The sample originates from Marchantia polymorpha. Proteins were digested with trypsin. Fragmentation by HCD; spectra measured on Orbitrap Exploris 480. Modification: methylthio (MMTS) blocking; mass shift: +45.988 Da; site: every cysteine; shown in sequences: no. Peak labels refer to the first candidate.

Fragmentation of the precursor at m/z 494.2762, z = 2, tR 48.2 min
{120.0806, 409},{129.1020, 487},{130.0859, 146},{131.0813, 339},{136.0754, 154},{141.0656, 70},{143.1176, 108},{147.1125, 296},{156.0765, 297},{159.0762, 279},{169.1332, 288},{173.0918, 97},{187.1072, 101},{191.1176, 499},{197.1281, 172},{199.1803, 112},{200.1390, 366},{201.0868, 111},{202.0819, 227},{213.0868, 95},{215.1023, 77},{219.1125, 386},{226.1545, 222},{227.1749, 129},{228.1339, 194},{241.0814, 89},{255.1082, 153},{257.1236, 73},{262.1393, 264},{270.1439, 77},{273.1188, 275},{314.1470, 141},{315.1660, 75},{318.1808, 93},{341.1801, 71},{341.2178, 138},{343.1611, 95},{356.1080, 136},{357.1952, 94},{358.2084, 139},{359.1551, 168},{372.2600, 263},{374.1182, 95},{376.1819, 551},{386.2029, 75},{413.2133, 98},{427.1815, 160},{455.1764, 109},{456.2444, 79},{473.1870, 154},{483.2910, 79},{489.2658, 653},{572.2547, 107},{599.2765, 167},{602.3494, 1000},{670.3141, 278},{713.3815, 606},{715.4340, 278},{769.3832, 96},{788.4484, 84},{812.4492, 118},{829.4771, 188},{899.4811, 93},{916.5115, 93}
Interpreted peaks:
147.1125 → y1
262.1393 → y2
376.1819 → y3
489.2658 → y4
602.3494 → y5
715.4340 → y6
829.4771 → y7
916.5115 → y8
159.0762 → b2
273.1188 → b3
386.2029 → b4
129.1020 → y1-H2O
130.0859 → y1-NH3
359.1551 → y3-NH3
812.4492 → y7-NH3
899.4811 → y8-NH3
141.0656 → b2-H2O
255.1082 → b3-H2O
131.0813 → a2
358.2084 → a4
315.1660 → internal SNI
341.2178 → internal NIL
343.1611 → internal LND
456.2444 → internal LLND
Call: ASNILLNDK
Confidence: 0.99
Elemental formula: C42H74N12O15
Theoretical neutral mass: 986.5397 Da
Error: -1.8 ppm
Share of listed intensity explained: 46%
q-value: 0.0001
From protein: Protein kinase domain-containing protein (AXG93_3472s1050, A0A176WMV7)
Residues: 705-713
Protein's organism: Marchantia polymorpha
Precursor neutral mass: 986.538 Da